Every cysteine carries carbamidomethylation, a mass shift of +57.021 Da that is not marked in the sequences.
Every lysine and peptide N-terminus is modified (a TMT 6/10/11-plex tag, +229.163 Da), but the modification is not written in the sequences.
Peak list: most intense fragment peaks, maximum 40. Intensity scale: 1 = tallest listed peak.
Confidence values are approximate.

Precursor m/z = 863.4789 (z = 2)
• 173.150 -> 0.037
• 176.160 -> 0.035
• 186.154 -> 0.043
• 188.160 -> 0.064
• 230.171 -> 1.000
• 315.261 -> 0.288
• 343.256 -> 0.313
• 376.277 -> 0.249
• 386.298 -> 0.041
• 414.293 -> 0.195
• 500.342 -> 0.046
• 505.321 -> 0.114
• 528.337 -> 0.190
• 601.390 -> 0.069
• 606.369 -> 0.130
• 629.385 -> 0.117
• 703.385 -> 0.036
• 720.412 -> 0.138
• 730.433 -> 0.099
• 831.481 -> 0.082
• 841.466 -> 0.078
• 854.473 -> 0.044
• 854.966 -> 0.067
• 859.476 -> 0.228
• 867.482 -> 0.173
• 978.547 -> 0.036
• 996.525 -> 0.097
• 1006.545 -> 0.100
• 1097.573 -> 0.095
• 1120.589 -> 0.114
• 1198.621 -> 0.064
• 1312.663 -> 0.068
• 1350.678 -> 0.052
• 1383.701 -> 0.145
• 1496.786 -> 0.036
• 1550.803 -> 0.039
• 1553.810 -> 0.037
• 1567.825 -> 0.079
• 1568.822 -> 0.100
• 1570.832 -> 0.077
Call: IANTTEFNTQ[+0.9840]K
Estimated confidence: confident
Modifications: deamidation on Q10 | Formula: C70[13C]8H126N16[15N]2O25 | Backbone bonds with an ion: 10 of 10 | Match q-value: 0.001 | From protein: Flagellin (Dhaf_4189, B8FTV4) | Location: 124-134 | Protein's organism: Desulfitobacterium hafniense | Neutral mass: 1724.943 Da | Order not shown by the fragments: none
Marked peaks: 376.277: y1; 505.321: y2; 606.369: y3; 720.412: y4; 867.482: y5; 996.525: y6; 1097.573: y7; 1198.621: y8; 1312.663: y9; 1383.701: y10; 343.256: b1; 414.293: b2; 528.337: b3; 629.385: b4; 730.433: b5; 859.476: b6; 1006.545: b7; 1120.589: b8; 1350.678: b10; 703.385: y4-NH3; 841.466: b6-H2O; 315.261: a1; 386.298: a2; 500.342: a3; 601.390: a4; 831.481: a6; 978.547: a7; 854.473: parent-H2O++; 854.966: parent-NH3++; 230.171: whole tag

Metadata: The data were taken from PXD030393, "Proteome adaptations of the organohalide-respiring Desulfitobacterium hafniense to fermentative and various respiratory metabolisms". Taxonomy: Desulfitobacterium hafniense DCB-2. Protease for the digest: trypsin. Instrument used: Orbitrap Fusion Lumos. Fragmentation used: HCD.